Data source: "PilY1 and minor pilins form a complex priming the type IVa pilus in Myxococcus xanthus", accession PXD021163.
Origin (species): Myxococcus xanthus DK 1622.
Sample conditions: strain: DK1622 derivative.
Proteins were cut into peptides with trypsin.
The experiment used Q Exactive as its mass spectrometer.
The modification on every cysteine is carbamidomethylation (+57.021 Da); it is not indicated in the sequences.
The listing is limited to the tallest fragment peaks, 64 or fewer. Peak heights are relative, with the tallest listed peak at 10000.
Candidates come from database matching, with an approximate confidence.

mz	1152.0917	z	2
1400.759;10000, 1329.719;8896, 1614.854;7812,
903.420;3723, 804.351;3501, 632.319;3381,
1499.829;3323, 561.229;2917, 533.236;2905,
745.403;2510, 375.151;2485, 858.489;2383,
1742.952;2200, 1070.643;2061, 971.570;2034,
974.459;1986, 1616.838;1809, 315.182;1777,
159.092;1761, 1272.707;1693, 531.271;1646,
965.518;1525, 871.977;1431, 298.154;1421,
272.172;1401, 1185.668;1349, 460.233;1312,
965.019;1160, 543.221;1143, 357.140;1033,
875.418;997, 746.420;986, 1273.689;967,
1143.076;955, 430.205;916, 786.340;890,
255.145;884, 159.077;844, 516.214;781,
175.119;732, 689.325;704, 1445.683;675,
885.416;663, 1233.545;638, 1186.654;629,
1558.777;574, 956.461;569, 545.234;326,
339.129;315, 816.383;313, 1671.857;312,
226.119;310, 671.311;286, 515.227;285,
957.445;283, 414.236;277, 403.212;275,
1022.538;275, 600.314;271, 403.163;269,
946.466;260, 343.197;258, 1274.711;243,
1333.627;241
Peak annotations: 175.119 [y1]; 272.172 [y2]; 403.212 [y3]; 460.233 [y4]; 531.271 [y5]; 632.319 [y6]; 745.403 [y7]; 858.489 [y8]; 971.570 [y9]; 1070.643 [y10]; 1185.668 [y11]; 1272.707 [y12]; 1329.719 [y13]; 1400.759 [y14]; 1499.829 [y15]; 1614.854 [y16]; 1742.952 [y17]; 871.977 [y17 2+]; 965.019 [y18 2+]; 1022.538 [y19 2+]; 159.077 [b2]; 375.151 [b4]; 561.229 [b5]; 689.325 [b6]; 804.351 [b7]; 903.420 [b8]; 974.459 [b9]; 1233.545 [b12]; 1445.683 [b14]; 1558.777 [b15]; 1671.857 [b16]; 255.145 [y2-NH3]; 357.140 [b4-H2O]; 543.221 [b5-H2O]; 671.311 [b6-H2O]; 786.340 [b7-H2O]; 885.416 [b8-H2O]; 533.236 [a5]; 946.466 [a9]; 1143.076 [precursor-H2O 2+]; 315.182 [internal WK]; 343.197 [internal KDV]; 403.163 [internal TDW]; 414.236 [internal KDVA]; 545.234 [internal DWKD]; 159.092 [Imm-W]; 965.518 [y18 2+ isotope]
Matches:
1. GTTDWKDVAGSDVIIITAGMPR [99%]
Formula: C100H163N27O33S | Bond coverage: 20 of 21 | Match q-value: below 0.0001 | Species: Myxococcus xanthus | Precursor neutral mass: 2302.169 Da | Order not shown by the fragments: G1-T2